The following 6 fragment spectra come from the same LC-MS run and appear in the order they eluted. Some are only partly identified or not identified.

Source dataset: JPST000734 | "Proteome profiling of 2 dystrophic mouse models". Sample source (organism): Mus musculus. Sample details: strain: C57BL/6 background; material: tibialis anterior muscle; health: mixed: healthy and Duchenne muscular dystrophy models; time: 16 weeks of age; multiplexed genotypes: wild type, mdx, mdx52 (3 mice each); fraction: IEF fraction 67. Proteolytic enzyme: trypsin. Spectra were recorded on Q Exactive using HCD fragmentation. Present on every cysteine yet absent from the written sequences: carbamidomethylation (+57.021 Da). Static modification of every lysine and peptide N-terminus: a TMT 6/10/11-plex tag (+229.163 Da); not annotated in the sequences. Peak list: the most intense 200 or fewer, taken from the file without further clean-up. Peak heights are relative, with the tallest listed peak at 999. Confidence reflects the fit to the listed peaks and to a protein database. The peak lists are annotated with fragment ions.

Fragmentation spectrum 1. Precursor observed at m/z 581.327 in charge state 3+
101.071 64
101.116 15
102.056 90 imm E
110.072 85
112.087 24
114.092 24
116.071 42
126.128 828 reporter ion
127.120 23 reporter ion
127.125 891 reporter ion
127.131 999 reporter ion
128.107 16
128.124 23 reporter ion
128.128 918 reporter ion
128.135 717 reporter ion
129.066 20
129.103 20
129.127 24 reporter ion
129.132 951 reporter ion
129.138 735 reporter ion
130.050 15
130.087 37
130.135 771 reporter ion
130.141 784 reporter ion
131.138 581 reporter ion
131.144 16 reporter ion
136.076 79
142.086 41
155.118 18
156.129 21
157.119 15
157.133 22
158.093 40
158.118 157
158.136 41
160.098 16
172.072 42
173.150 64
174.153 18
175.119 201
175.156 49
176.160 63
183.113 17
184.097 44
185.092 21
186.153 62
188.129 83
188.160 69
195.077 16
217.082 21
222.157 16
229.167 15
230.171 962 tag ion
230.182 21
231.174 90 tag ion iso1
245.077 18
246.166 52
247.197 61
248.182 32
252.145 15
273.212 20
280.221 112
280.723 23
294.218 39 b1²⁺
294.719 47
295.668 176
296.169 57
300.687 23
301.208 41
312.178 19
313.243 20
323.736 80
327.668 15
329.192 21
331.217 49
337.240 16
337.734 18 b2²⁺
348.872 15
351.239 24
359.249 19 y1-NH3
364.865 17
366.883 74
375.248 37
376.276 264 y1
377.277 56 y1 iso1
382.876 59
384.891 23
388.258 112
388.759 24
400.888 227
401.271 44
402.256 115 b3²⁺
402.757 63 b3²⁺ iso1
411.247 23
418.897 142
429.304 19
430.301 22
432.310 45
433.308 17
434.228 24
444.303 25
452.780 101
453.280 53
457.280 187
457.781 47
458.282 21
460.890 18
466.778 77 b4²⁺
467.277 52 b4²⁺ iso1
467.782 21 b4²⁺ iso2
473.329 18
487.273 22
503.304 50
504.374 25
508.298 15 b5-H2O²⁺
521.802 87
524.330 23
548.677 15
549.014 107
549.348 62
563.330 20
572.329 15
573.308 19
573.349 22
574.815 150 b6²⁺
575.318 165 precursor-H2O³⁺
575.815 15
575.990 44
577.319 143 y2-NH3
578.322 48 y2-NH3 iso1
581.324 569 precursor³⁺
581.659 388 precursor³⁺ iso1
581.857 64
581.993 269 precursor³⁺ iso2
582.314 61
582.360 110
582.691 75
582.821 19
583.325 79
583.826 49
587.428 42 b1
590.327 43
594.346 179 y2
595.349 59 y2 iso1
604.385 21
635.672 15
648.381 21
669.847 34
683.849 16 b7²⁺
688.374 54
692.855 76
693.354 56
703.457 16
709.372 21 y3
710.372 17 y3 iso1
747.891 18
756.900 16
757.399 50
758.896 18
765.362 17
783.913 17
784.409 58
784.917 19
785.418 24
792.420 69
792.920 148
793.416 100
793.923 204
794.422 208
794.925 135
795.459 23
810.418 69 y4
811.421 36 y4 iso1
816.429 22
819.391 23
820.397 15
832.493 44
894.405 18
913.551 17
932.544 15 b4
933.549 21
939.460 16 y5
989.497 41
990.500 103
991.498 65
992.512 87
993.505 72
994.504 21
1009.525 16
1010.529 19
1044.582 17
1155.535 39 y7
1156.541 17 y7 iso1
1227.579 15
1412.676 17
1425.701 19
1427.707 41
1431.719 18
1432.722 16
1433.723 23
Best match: KSEETDW[Dioxidation]K
P(correct): 90%
Other contenders: -
Formula: C68[13C]12H127N14[15N]3O25
Monoisotopic mass: 1740.9503 Da
Explained intensity: 63%
Bonds covered: 7 of 7
Protein match: Titin (Ttn, A2ASS6)
Position in protein: 27913-27920

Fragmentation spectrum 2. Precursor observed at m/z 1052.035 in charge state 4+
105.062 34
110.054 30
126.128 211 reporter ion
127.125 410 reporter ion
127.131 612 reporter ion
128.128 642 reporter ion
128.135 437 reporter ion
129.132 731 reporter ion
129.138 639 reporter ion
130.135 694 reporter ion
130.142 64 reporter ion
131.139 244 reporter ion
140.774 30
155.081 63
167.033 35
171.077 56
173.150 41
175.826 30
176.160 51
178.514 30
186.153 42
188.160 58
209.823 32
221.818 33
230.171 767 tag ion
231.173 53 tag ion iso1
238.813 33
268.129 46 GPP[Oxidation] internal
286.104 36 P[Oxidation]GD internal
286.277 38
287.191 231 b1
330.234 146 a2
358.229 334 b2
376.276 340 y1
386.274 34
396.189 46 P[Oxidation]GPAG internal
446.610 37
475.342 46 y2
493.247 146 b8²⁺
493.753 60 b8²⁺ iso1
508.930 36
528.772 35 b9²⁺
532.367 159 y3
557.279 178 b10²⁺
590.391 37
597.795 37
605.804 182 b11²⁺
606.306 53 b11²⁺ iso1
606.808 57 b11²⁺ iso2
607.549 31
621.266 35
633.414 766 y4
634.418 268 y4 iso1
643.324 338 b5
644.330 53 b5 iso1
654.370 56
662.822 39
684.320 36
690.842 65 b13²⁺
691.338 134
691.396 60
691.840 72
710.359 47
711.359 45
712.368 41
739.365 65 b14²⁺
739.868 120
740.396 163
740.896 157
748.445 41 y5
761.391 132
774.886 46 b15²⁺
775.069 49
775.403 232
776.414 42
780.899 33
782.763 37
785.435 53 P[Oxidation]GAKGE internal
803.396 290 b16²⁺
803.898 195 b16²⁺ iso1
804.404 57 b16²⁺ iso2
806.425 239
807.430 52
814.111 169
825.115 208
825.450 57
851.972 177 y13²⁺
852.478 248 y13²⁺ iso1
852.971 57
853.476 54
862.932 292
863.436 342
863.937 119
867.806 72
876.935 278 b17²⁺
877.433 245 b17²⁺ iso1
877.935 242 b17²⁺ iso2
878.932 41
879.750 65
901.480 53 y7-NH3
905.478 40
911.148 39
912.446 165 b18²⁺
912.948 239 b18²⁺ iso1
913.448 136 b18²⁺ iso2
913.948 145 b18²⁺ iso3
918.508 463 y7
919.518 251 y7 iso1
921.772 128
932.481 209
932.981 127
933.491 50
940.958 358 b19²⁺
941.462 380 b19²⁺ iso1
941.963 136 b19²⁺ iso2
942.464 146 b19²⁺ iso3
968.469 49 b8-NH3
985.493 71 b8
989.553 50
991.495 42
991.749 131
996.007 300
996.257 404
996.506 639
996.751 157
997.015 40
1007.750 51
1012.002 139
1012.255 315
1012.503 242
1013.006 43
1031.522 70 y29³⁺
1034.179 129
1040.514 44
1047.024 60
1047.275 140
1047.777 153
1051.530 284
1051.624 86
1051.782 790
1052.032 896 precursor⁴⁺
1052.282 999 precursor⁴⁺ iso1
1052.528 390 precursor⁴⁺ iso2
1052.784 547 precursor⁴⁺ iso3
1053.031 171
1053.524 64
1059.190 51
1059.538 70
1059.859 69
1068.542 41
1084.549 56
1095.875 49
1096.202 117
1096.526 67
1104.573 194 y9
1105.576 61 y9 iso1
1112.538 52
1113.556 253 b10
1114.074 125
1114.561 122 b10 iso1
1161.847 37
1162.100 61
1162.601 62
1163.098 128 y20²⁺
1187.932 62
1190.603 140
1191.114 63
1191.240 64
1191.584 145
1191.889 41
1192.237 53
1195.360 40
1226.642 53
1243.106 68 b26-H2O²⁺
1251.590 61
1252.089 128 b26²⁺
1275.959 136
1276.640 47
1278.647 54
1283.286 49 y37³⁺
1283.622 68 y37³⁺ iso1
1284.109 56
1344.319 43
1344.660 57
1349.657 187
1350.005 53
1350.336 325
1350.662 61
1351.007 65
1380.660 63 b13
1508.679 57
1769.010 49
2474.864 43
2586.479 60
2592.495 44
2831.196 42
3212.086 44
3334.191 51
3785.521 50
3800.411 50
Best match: GAP[Oxidation]GDRGEAGPP[Oxidation]GPAGFAGPPGADGQP[Oxidation]GAKGEP[Oxidation]GDTGVK
P(correct): 70%
Other contenders: -

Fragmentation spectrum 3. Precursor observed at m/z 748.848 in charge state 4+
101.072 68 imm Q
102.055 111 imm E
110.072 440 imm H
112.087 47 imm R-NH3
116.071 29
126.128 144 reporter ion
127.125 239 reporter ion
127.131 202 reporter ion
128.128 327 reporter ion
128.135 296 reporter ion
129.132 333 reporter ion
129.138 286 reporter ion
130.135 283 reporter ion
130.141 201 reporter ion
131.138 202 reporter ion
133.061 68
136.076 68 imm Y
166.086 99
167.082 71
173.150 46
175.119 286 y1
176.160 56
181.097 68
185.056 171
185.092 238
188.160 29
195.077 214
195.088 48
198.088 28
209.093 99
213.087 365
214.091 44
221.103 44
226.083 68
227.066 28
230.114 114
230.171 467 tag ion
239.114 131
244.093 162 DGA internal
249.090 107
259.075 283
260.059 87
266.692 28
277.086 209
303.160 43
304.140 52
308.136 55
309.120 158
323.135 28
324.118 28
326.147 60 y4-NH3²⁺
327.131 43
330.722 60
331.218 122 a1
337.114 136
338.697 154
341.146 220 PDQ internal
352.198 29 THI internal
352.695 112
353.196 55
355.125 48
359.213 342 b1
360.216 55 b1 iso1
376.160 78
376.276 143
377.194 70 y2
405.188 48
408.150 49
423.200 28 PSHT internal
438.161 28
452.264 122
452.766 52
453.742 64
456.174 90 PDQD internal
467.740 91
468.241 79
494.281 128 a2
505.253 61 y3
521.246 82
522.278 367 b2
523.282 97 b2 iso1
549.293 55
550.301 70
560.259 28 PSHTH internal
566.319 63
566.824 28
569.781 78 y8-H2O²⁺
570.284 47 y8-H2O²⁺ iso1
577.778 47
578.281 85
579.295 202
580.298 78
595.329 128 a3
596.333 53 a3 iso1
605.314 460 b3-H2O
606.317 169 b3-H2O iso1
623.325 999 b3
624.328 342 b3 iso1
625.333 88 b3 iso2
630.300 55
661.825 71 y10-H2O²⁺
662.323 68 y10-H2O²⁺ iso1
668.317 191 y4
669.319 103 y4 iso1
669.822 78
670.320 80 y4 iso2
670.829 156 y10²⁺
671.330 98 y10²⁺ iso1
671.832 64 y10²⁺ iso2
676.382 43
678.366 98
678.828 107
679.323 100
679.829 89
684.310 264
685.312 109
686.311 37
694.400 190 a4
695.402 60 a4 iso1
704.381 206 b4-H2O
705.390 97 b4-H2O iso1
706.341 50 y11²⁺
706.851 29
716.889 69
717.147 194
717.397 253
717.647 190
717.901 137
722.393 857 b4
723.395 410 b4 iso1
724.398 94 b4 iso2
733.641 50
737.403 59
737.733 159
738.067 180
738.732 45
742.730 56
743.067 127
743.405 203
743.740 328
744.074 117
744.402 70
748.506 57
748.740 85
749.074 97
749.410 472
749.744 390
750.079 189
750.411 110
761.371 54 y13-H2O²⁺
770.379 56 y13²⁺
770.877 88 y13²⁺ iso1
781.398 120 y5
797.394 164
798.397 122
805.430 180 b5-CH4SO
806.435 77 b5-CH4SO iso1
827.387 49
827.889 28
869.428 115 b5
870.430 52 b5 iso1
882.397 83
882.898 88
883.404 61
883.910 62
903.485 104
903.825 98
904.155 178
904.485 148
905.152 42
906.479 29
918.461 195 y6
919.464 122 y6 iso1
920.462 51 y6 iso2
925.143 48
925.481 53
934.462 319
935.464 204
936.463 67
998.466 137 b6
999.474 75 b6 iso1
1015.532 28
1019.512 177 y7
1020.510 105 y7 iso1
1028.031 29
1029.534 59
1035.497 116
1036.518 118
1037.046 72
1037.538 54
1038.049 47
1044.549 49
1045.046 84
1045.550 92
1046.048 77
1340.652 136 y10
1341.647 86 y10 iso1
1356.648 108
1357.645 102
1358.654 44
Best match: EYTVM[Oxidation]EPDQDGAAPSHTHIYQW[Oxidation]R
P(correct): 90%
Other contenders: -
Formula: C128[13C]4H191N34[15N]O43S
Monoisotopic mass: 2991.3660 Da
Explained intensity: 50%
Bonds covered: 16 of 22
Protein match: Nidogen-1 (Nid1, P10493)
Position in protein: 586-608

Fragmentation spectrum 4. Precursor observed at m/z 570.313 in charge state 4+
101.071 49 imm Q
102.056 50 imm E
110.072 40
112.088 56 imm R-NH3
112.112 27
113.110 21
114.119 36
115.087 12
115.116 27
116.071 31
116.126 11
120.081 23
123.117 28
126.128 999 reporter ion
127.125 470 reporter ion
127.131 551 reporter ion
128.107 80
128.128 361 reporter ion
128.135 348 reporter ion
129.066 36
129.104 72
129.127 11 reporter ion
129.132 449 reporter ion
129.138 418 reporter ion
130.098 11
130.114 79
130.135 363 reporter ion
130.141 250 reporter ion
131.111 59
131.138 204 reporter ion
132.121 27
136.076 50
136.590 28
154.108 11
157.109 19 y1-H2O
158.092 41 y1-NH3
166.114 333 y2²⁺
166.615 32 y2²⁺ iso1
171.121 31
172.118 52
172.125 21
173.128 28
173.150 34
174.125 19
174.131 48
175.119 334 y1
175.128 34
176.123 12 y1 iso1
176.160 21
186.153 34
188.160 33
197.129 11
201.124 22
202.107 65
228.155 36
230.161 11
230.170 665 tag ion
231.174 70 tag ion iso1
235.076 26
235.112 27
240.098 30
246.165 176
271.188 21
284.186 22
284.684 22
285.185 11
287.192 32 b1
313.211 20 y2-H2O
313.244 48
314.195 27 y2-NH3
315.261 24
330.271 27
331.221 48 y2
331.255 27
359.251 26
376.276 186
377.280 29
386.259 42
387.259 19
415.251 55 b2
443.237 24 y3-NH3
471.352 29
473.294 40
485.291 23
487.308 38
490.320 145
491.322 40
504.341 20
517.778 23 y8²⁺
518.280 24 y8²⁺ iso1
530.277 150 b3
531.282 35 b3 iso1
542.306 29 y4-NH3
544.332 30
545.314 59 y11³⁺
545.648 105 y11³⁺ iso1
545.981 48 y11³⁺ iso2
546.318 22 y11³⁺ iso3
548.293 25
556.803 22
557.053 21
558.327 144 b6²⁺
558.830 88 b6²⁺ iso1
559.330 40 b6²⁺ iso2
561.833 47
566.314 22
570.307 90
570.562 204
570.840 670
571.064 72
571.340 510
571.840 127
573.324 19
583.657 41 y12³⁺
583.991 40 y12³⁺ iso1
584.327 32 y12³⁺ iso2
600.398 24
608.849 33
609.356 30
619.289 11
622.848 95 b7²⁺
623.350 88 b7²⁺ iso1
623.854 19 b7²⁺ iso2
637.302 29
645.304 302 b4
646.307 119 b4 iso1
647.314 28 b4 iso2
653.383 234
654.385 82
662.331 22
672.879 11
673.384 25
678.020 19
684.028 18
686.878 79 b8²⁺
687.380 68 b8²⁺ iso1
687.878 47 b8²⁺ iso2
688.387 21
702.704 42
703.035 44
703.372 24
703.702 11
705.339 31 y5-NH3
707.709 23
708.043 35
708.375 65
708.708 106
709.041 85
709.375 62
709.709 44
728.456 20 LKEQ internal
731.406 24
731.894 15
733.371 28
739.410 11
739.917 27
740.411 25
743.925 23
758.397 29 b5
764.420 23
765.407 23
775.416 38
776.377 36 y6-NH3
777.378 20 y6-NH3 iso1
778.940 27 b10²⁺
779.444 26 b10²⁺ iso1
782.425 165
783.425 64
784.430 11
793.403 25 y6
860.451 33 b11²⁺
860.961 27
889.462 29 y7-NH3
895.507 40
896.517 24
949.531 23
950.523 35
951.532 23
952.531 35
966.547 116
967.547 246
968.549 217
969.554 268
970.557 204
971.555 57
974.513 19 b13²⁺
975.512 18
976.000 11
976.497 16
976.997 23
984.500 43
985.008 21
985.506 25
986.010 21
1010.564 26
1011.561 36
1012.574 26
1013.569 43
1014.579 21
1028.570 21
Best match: GQDDLKEQLAM[Dioxidation]VERR
P(correct): 90%
Other contenders: -
Formula: C89[13C]8H166N26[15N]2O32S
Monoisotopic mass: 2277.2153 Da
Explained intensity: 53%
Bonds covered: 13 of 14
Protein match: Myosin-4 (Myh4, Q5SX39)
Position in protein: 1667-1681

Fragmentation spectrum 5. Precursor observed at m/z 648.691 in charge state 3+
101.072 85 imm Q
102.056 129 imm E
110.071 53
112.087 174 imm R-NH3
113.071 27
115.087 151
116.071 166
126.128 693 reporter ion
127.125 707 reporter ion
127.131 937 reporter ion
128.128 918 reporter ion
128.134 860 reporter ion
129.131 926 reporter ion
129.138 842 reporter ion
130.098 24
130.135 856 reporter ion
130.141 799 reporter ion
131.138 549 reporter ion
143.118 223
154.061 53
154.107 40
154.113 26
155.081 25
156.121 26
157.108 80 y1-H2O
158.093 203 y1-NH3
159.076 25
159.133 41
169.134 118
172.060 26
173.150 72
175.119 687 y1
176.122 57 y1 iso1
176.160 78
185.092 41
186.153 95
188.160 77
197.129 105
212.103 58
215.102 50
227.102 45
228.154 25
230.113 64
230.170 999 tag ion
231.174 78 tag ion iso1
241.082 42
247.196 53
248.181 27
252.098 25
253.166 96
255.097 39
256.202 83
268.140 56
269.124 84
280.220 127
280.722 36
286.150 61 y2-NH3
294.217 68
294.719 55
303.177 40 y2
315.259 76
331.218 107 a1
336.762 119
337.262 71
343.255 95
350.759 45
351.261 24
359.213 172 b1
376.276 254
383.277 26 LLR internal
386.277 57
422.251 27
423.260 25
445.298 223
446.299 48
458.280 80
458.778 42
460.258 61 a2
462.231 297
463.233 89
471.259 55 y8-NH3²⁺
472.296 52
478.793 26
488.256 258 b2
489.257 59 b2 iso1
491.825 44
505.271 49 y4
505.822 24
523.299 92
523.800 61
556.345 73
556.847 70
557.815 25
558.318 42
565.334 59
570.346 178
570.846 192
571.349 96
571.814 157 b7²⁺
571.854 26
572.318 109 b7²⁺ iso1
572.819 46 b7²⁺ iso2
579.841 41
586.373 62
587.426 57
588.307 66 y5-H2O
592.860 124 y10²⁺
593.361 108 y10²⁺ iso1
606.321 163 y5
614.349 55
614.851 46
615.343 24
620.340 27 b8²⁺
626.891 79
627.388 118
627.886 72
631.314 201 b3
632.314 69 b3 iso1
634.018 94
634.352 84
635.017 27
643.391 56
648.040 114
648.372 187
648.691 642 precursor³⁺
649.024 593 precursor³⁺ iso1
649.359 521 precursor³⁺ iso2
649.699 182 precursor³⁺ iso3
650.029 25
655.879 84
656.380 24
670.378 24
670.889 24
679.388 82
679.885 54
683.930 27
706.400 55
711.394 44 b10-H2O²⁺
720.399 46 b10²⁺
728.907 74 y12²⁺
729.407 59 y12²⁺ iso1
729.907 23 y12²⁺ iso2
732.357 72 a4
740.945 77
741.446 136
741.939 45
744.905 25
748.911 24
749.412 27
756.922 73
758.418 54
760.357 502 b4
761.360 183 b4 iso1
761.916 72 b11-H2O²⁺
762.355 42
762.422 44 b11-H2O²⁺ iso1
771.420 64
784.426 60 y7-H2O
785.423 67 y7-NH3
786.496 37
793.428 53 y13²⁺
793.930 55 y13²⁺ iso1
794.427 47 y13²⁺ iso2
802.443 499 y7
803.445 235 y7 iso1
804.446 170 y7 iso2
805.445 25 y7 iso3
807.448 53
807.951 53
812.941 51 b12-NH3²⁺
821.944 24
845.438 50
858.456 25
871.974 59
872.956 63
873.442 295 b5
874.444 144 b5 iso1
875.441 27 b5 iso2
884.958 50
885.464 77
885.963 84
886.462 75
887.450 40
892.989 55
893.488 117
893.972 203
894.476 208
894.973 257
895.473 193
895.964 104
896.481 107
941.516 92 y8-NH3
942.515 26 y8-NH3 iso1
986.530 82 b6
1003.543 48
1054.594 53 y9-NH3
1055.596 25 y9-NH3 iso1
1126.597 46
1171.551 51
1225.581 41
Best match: EEE[Methyl]ELLRPVTTTQR
P(correct): 90%
Other contenders: -
Formula: C80[13C]4H143N22[15N]O29
Monoisotopic mass: 1943.0527 Da
Explained intensity: 65%
Bonds covered: 12 of 13
Protein match: Titin (Ttn, A2ASS6)
Position in protein: 33990-34003

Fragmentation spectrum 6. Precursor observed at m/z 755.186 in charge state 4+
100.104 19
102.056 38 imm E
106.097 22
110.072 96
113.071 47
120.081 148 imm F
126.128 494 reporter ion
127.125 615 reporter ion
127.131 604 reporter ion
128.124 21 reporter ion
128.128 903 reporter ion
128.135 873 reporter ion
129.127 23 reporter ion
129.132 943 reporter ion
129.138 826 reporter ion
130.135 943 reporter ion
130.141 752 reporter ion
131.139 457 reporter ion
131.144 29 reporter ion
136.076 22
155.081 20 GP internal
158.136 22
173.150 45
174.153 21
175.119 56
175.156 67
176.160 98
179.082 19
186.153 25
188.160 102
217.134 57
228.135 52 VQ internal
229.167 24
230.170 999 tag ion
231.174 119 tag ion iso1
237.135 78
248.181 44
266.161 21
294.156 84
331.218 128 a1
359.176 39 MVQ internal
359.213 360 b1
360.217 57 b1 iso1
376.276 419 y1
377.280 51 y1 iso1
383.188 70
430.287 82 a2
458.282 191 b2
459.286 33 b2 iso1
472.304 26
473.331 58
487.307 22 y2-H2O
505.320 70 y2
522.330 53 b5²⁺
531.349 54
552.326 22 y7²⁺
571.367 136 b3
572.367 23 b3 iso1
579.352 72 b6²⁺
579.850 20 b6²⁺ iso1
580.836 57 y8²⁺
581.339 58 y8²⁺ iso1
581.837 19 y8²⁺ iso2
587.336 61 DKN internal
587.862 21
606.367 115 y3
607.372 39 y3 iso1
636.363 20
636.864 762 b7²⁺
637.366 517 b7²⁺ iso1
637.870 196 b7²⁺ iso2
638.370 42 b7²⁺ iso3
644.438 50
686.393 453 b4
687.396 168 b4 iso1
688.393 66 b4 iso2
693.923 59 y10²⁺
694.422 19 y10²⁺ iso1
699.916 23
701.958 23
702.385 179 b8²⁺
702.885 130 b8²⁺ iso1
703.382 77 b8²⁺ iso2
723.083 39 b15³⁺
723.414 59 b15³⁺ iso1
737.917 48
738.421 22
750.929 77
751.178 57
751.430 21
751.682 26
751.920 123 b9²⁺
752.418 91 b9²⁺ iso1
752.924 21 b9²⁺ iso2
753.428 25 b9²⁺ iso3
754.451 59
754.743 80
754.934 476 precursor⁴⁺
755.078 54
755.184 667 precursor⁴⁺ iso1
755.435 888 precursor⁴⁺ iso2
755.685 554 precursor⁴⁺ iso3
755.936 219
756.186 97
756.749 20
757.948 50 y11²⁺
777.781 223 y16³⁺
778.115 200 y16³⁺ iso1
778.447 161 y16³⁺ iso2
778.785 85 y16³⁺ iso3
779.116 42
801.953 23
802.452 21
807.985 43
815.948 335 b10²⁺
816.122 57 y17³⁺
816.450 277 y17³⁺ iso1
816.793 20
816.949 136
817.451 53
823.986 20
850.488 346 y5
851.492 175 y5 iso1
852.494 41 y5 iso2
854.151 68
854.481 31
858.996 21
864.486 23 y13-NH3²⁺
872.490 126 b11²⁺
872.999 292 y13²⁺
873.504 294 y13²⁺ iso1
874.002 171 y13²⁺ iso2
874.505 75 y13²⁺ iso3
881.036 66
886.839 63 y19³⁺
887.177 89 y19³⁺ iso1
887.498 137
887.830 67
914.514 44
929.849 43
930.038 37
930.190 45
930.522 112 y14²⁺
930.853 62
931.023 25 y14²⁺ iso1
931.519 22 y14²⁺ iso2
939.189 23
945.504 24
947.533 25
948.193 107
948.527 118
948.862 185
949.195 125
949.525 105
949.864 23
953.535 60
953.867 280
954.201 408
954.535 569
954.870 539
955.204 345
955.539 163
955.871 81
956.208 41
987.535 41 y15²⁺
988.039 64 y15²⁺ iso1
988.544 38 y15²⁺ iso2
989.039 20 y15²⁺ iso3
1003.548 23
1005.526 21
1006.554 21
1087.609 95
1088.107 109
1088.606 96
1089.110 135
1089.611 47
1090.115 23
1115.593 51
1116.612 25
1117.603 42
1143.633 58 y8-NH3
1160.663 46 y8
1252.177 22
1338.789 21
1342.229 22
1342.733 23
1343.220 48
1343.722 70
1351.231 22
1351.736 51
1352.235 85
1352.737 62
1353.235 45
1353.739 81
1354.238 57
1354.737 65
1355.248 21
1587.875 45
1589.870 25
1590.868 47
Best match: EVLDKNDMVQLLGPRPFTEK at M+1
P(correct): 99%
Other contenders: -
Formula: C127[13C]12H229N30[15N]3O38S
Monoisotopic mass: 3015.7036 Da
Explained intensity: 72%
Bonds covered: 17 of 19
Protein match: Mitochondrial inner membrane m-AAA protease component AFG3L2 (Afg3l2, Q8JZQ2)
Position in protein: 733-752